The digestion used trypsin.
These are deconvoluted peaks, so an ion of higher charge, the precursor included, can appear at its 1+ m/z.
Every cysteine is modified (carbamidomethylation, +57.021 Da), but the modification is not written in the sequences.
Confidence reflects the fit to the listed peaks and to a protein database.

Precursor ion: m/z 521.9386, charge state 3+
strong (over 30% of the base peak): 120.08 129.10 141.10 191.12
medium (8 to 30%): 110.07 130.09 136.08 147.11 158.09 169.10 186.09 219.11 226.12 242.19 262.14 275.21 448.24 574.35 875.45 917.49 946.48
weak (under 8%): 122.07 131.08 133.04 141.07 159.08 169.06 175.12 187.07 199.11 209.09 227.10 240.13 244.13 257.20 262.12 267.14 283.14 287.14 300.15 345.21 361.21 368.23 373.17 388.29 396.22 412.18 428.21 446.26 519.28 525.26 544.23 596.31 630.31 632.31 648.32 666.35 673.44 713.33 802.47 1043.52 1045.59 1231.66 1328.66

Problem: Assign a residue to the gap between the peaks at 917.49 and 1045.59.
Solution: The residue mass of lysine (K) is 128.09, which matches the gap of 128.10.

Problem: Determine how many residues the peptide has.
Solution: 14 residues long.

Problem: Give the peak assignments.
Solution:
147.11 → y1
275.21 → y2
388.29 → y3
574.35 → y5
802.47 → y7
917.49 → y8
1045.59 → y9
1231.66 → y11
219.11 → b2
129.10 → y1-H2O
130.09 → y1-NH3
257.20 → y2-H2O
1328.66 → y12-NH3
191.12 → a2
158.09 → internal NA-CO
159.08 → internal AD-CO
186.09 → internal NA
187.07 → internal AD
242.19 → internal LK
244.13 → internal DK
262.12 → internal FN
300.15 → internal GEL
373.17 → internal KDE
120.08 → immonium F

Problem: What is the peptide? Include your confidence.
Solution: AFNADKDEVGELKK (confidence 0.99)

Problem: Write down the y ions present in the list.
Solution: y1, y2, y3, y5, y7, y8, y9 and y11.

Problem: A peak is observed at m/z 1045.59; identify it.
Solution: The identity of the m/z 1045.59 peak is y9: the last 9 residues (KDEVGELKK), charge 1+.

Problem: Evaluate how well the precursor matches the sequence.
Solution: Calculation gives m/z 521.9386, hence an error of 0.0 ppm.

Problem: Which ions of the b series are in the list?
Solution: b2.